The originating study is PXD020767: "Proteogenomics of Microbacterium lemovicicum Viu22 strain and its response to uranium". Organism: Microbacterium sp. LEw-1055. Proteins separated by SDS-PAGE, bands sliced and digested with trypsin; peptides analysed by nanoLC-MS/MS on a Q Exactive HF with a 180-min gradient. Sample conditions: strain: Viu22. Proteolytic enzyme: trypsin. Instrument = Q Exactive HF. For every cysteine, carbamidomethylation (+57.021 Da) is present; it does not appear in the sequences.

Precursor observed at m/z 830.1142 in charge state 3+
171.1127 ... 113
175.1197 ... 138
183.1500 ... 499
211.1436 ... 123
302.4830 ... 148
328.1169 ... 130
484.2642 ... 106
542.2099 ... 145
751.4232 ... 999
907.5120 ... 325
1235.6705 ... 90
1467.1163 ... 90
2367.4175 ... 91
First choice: AVPLPDDVDFALGASLGVPAVTAHR
Est. probability: 0.90
Cleavages seen: 5 of 24 | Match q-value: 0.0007 | Precursor neutral mass: 2487.321 Da
Marked peaks: 175.1197 (y1); 484.2642 (y4); 751.4232 (y7); 907.5120 (y9); 171.1127 (b2); 183.1500 (internal-PL-CO); 211.1436 (internal-PL); 328.1169 (internal-PDD); 542.2099 (internal-PDDVD)